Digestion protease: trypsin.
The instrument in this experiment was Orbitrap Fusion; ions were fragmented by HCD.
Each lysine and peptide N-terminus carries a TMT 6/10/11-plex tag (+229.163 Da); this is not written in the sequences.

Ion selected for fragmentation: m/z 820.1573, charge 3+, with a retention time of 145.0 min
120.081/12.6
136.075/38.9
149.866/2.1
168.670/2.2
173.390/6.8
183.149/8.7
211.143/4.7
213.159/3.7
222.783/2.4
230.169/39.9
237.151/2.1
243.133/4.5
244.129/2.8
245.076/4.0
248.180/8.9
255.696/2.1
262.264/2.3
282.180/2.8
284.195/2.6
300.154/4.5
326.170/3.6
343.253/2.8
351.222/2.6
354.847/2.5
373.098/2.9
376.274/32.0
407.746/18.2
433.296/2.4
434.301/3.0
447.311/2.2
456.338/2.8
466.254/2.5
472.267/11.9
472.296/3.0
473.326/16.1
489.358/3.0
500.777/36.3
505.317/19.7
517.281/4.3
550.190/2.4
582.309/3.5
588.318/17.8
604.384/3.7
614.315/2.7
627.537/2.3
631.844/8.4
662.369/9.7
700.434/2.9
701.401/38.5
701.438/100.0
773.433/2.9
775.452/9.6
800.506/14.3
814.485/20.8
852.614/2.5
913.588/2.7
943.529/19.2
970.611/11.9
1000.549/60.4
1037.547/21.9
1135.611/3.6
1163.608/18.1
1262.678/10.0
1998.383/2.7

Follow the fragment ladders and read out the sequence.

The precursor appears at m/z 820.1573 with charge 3+; its neutral mass is 2457.450 Da.

y ladder, starting at 19.018 for water plus a proton, read from the C-terminus:
y1 376.274: +357.256 = K(+229.16)
y2 505.317: +129.043 = E
y3 604.384: +99.067 = V
y4 701.438: +97.054 = P
y5 800.506: +99.068 = V
y6 913.588: +113.082 = L/I
y7 970.611: +57.023 = G
Step from the final y ion to the whole peptide (MH+): 1487.85 = a gap (residues unknown)

b series, N-terminal residue first, counted from a proton (1.007):
b ion 517.281: +516.274 = a gap (could be T + W, after taking off the terminal +229.16, in either order)
b ion 588.318: +71.037 = A
b ion 701.401: +113.083 = L/I
b ion 814.485: +113.084 = L/I
b ion 943.529: +129.044 = E
b ion 1000.549: +57.020 = G
b ion 1163.608: +163.059 = Y
b ion 1262.678: +99.070 = V

The complement of y 970.611 lies 226.18 from b 1262.678: maybe L/I + L/I

What the steps support is <516.274>ALLEGYV<226.18>GLVPVEK; they leave the rest open. L = Leu or Ile.

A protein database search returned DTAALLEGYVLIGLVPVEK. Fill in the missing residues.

- [TMT6plex]-DTA: calculated 516.275, observed 516.274
- LI: calculated 226.168, observed 226.18
Calculated mass 2457.450 Da; observed 2457.450 Da.

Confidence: very high
Identified fragments: 701.438: y4, 1000.549: b8, 230.169: intact tag, 136.075: Imm-Y, 701.401: b5, 376.274: y1, 814.485: b6, 505.317: y2, 943.529: b7, 1163.608: b9, 588.318: b4, 800.506: y5, 970.611: y7, 1262.678: b10, 243.133: int(LE), 300.154: int(LEG), 517.281: b3, 213.159: int(VL), 604.384: y3, 1135.611: a9, 326.170: int(PVE), 244.129: int(TAA), 913.588: y6, 351.222: y4^2, 284.195: int(LIG)